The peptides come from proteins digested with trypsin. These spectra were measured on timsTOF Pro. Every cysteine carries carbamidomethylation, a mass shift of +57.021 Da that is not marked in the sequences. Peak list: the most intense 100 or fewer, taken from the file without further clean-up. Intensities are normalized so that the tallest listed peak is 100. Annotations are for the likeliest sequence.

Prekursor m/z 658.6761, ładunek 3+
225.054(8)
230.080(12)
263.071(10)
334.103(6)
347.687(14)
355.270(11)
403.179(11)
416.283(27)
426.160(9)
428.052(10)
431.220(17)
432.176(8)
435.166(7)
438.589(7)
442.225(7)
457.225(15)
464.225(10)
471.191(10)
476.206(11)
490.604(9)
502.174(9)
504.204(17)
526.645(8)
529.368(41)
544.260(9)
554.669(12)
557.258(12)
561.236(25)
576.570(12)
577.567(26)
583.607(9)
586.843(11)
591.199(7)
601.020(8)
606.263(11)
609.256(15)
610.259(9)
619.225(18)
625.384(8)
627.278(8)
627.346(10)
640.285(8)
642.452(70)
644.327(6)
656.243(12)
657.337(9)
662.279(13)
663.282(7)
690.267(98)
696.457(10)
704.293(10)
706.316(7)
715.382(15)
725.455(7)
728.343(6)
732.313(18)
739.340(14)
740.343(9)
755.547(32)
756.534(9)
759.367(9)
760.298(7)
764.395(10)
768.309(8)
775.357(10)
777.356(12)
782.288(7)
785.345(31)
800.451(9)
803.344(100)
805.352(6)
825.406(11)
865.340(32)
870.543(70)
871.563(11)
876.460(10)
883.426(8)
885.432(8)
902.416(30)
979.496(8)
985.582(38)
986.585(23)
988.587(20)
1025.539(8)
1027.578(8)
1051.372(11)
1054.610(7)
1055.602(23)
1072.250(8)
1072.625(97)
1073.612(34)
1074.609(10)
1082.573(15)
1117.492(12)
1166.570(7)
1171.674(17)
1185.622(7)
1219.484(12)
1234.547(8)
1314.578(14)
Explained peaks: y(4)+ at 416.283 | y(5)+ at 529.368 | y(6)+ at 642.452 | y(7)+ at 755.547 | y(8)+ at 870.543 | y(9)+ at 985.582 | y(10)+ at 1072.625 | y(11)+ at 1171.674 | b(5)+ at 504.204 | b(6)+ at 561.236 | b(7)+ at 690.267 | b(8)+ at 803.344 | b(9)+ at 902.416 | b(12)+ at 1219.484 | y(10)-H2O+ at 1054.610 | y(10)-NH3+ at 1055.602 | b(8)-H2O+ at 785.345 | b(13)-H2O+ at 1314.578 | a(7)+ at 662.279 | a(8)+ at 775.357 | int M(+15.99)DA at 334.103 | int DDII at 457.225 | a(7)+ 13C at 663.282 | y(9)+ 13C at 986.585
Candidate sequences: {"AVM(+15.99)DAGELVSDDIIIGLVK": "probable, 90%"}
Modifications: oxidation on M3
Theoretical neutral mass: 1973.0391 Da
Matched intensity: 50%
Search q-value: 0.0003
Order not fixed by the main ion series: A1-A5, G16-K19